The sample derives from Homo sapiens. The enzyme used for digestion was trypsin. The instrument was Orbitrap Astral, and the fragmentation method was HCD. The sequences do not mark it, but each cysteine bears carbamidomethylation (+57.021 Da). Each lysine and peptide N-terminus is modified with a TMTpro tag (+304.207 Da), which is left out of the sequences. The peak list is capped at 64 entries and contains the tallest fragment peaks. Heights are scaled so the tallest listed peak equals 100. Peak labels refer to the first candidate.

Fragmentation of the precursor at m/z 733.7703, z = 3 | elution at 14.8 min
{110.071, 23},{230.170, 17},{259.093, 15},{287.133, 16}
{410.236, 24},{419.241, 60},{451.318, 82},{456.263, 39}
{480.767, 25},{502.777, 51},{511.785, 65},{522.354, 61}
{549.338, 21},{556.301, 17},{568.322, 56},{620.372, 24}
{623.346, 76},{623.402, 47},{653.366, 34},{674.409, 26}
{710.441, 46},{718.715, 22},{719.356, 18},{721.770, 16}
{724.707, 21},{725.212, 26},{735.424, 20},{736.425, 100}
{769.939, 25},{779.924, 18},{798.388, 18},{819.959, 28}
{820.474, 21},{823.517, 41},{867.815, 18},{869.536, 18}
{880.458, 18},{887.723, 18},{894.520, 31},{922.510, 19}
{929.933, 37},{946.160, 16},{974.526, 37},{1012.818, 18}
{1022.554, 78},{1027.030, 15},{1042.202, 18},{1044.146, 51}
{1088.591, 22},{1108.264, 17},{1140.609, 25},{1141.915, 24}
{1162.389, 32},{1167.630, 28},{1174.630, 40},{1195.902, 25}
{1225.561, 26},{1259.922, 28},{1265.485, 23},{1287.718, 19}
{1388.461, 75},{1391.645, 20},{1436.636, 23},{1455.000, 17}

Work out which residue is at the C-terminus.
Lysine, symbol K.

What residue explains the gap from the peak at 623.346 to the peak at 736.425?
Here the gap is 113.079, a match for leucine or isoleucine (L/I) with its residue mass of 113.084.

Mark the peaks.
y1 (451.318), y2 (522.354), y3 (623.402), y4 (710.441), y5 (823.517), b4 (623.346), b5 (736.425), b8 (1022.554), int. TGQ (287.133)

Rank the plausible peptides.
GFGGLTGQIVAALSTAK
Match confidence: secure
Alternative assignments: none